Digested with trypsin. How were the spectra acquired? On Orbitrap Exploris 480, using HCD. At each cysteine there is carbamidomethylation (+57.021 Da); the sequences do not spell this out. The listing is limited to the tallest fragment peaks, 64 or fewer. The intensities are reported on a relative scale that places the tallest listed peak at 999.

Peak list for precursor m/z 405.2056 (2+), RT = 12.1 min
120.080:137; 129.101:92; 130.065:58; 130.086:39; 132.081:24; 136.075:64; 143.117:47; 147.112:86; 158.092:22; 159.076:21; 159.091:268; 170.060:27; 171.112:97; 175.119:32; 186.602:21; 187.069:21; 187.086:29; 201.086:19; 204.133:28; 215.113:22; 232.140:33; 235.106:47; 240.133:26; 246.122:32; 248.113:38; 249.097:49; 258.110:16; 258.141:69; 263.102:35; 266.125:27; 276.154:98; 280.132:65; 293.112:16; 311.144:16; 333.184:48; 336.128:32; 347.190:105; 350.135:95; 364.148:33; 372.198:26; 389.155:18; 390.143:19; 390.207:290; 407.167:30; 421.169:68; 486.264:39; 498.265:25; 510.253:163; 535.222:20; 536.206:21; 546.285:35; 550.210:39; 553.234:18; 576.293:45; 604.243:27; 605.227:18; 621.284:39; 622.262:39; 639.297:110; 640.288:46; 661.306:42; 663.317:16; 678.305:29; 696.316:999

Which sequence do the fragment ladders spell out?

In neutral form, the 2+ precursor at m/z 405.2056 has a mass of 808.397 Da.

From a start of water plus a proton (19.018), the y ions read from the C-terminal end:
y1 147.112: +128.094 = K
y2 276.154: +129.042 = E
y3 347.190: +71.036 = A
y4 510.253: +163.063 = Y
y5 639.297: +129.044 = E
y6 696.316: +57.019 = G
Delta (MH+ - last y): 113.09 = L/I

Matched peptide: IGEYAEK. Calculated mass: 808.397 Da. Note that the steps do not separate L from I.

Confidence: confident, 99%
Interpreted peaks:
696.316  y6
510.253  y4
639.297  y5
347.190  y3
276.154  y2
171.112  b2
350.135  int. GEY
129.101  y1-18
147.112  y1
258.141  y2-18
421.169  int. GEYA
136.075  Imm-Y
143.117  a2
235.106  int. YA
130.086  y1-17
621.284  y5-18
364.148  int. EYA
678.305  y6-18
187.069  int. GE
159.076  int. GE-28
201.086  int. AE
311.144  y5-18^2
293.112  int. EY